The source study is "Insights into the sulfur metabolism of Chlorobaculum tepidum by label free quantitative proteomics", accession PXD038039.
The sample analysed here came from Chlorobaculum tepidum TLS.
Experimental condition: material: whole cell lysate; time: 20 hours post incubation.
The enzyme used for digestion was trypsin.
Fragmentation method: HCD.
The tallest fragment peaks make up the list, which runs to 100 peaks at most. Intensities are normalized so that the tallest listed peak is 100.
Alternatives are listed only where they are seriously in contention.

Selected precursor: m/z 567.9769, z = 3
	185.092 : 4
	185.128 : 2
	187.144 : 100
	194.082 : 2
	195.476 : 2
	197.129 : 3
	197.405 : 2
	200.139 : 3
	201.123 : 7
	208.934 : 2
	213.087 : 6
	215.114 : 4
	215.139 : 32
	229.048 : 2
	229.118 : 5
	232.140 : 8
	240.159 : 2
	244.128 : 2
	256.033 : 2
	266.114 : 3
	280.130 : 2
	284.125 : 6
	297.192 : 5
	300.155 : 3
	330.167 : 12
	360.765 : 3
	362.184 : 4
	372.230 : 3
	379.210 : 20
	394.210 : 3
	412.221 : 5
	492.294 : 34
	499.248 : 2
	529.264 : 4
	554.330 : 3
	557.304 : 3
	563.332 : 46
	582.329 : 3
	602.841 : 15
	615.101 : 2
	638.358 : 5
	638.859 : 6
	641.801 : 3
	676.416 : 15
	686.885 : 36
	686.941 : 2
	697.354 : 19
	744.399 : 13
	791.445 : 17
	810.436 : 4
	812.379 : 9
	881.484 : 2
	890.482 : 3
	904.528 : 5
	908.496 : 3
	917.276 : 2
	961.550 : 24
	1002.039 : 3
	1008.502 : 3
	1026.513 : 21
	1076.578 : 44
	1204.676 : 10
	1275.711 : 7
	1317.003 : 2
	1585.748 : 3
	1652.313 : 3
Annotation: 232.140 [y2 +GR], 379.210 [y3 +F], 492.294 [y4 +L], 563.332 [y5 +A], 676.416 [y6 +I], 791.445 [y7 +D], 904.528 [y8 +L], 961.550 [y9 +G], 1076.578 [y10 +D], 1204.676 [y11 +K], 602.841 [y11++], 1275.711 [y12 +A], 638.358 [y12++], 686.885 [y13++ +P], 744.399 [y14++ +D], 215.139 [b2 +TL], 330.167 [b3 +D], 1026.513 [b10], 215.114 [y2-NH3], 362.184 [y3-NH3], 197.129 [b2-H2O], 1008.502 [b10-H2O], 187.144 [a2], 185.092 [internal-DP-CO], 185.128 [internal-IA], 200.139 [internal-AK], 201.123 [internal-LD-CO], 213.087 [internal-DP], 229.118 [internal-LD], 244.128 [internal-KD], 284.125 [internal-DPA], 297.192 [internal-PAK], 300.155 [internal-DIA], 412.221 [internal-DPAK], 582.329 [internal-PAKDGL], 638.859 [y12++ isotope]
Interpretation: TLDPAKDGLDIALFGR 0.99
PTMs: none
Theoretical neutral mass: 1700.9097 Da
Precursor error: -0.5 ppm
Matched intensity: 84%
Bonds covered: 13 of 15
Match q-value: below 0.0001
Protein match: CRISPR-associated protein, CT1975 family (CT1975, Q8KB23)
Residues: 143-158
Observed mass: 1700.909 Da
Stretches of unproven order: T1-L2, G15-R16